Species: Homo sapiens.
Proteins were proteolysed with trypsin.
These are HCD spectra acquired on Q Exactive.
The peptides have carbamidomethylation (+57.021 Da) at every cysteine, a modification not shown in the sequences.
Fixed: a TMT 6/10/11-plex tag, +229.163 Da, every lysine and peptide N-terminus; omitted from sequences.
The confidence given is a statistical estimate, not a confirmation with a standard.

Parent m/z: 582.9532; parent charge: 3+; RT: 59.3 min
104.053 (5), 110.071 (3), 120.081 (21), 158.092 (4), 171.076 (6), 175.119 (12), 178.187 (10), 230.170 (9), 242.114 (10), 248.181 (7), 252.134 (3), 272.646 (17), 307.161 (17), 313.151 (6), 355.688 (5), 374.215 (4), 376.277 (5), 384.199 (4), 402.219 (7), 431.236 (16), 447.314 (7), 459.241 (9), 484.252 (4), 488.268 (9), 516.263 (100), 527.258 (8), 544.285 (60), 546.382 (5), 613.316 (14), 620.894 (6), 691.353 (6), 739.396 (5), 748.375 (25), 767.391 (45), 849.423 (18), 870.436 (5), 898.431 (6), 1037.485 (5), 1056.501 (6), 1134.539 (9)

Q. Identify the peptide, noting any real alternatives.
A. GDGGPPGMTGFP[Oxidation]GAAGR - 99%

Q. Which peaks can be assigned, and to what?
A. 104.053 Imm-M, 120.081 Imm-F, 158.092 y1-NH3+, 171.076 internal P[Oxidation]G, 175.119 y1+, 230.170 tag ion, 242.114 internal P[Oxidation]GA, 252.134 internal GPP, 272.646 y6++, 313.151 internal P[Oxidation]GAA, 374.215 y4+, 402.219 b2+, 431.236 y5+, 459.241 b3+, 488.268 a4+, 516.263 b4+, 527.258 y6-NH3+, 544.285 y6+, 613.316 b5+, 691.353 y7+, 739.396 a7+, 748.375 y8+, 767.391 b7+, 849.423 y9+, 870.436 a8+, 898.431 b8+, 1037.485 y11+, 1056.501 b10+, 1134.539 y12+

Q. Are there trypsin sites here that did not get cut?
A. No missed cleavages.

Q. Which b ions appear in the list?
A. b2, b3, b4, b5, b7, b8 and b10.